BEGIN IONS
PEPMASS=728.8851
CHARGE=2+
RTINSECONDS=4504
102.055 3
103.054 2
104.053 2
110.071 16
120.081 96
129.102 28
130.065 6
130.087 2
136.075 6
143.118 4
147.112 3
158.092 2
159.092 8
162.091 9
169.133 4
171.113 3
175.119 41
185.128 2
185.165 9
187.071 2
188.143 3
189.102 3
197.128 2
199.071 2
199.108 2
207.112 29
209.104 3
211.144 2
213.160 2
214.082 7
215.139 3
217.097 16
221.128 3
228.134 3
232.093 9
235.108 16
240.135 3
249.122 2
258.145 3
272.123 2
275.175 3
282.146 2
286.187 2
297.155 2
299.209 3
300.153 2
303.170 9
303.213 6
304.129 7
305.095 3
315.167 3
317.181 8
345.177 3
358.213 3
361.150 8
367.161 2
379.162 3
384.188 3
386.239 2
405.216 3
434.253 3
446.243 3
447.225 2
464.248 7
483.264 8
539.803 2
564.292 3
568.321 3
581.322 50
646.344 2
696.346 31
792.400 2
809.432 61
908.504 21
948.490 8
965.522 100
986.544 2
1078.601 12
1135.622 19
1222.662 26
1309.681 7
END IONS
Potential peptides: {"FSSGLGVLDFMKR": "99%"}
PTMs: none
Chemical formula: C66H105N17O18S
Precursor error: +0.8 ppm
Observed mass: 1455.756 Da
Ions assigned:
Imm-M: 104.05
Imm-F: 120.08
int(GL-28): 143.12
y_1-17: 158.09
int(GL): 171.11
y_1: 175.12
int(VL-28): 185.17
a_2: 207.11
int(VL): 213.16
int(SSG-18): 214.08
b_2-18: 217.10
int(GLG): 228.13
int(SSG): 232.09
b_2: 235.11
int(SGL-18): 240.14
int(SGL): 258.15
y_2-17: 286.19
y_2: 303.21
b_3-18: 304.13
int(SGLG): 315.17
int(SSGL): 345.18
b_4-18: 361.15
b_4: 379.16
y_6^2: 405.22
y_3: 434.25
y_7-17^2: 446.24
y_8^2: 483.26
y_9^2: 539.80
y_4-17: 564.29
y_10^2: 568.32
y_4: 581.32
y_12-18^2: 646.34
y_5: 696.35
y_6-17: 792.40
y_6: 809.43
y_7: 908.50
y_8-17: 948.49
y_8: 965.52
y_9: 1078.60
y_10: 1135.62
y_11: 1222.66
y_12: 1309.68

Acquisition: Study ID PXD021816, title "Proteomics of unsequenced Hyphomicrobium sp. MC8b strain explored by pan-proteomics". Origin (species): Hyphomicrobium sp. MC8b. Protease: trypsin. Note that the instrument was Q Exactive HF.